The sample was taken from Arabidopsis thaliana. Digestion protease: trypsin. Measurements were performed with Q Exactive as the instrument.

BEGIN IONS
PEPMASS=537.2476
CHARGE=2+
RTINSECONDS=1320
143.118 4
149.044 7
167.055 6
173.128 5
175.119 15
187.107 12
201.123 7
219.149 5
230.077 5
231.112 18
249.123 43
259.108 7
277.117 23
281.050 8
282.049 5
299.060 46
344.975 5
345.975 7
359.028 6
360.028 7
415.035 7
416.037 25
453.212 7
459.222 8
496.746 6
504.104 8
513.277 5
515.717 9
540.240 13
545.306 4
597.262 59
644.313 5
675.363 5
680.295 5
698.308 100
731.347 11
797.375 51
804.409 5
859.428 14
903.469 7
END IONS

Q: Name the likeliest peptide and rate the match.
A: EFVTGSYDR (99%)

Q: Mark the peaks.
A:
173.128	int VT-CO
175.119	y1
201.123	int VT
249.123	a2
259.108	b2-H2O
277.117	b2
453.212	y3
459.222	b4-H2O
540.240	y4
597.262	y5
680.295	y6-H2O
698.308	y6
797.375	y7

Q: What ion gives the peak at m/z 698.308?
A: The identity of the m/z 698.308 peak is y6: the last 6 residues (TGSYDR), charge 1+.

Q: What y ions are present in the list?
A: y1, y3, y4, y5, y6 and y7.

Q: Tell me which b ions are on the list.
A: b2.

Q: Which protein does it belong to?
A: DDB1- and CUL4-associated factor 13 (AT9943_LOCUS16950, A0A7G2F4C7), residues 309 to 317; it is shared, with other genes numbering 4.